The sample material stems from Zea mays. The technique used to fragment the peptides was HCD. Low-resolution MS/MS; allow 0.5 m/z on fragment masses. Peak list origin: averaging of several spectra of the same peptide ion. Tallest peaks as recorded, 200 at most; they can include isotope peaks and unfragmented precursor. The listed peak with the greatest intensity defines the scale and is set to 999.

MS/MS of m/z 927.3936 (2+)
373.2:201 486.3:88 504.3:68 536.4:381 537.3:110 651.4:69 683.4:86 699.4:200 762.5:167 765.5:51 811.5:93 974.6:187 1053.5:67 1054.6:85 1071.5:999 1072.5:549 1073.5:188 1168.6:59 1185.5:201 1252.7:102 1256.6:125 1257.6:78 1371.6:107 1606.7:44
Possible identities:
* TFSFDANPC[+57.0215]DYFQGGK | good, 90%
Calculated mass: 1852.7726 Da | Bond coverage: 7 of 15
Peaks accounted for: 536.4 -> y5 | 699.4 -> y6 | 974.6 -> y8 | 1071.5 -> y9 | 1185.5 -> y10 | 1256.6 -> y11 | 1371.6 -> y12 | 1053.5 -> y9-H2O | 1054.6 -> y9-NH3 | 1168.6 -> y10-NH3 | 651.4 -> b6-H2O | 765.5 -> b7-H2O | 537.3 -> y5 13C | 1072.5 -> y9 13C | 1257.6 -> y11 13C